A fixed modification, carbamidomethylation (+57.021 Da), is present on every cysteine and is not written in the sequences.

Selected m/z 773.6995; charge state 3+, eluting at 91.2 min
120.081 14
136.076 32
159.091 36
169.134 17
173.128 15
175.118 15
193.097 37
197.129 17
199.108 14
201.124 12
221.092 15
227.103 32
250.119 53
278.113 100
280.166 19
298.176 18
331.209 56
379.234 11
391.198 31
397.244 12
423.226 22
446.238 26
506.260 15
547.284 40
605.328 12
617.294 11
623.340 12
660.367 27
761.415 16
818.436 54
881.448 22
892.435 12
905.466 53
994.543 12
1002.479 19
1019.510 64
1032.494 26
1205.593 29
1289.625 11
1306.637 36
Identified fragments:
y7: 881.448
y8: 994.543
imm. F: 120.081
imm. Y: 136.076
Interpretation: SSNVLSEDQDSYLCNVTLFK
Confidence: 60%
Close rivals: something unlisted 40%

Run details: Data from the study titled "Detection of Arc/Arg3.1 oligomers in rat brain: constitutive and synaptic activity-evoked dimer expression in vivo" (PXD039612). The analysed material came from Rattus norvegicus. Proteolysis was carried out with trypsin. Measured on Orbitrap Exploris 480 (HCD).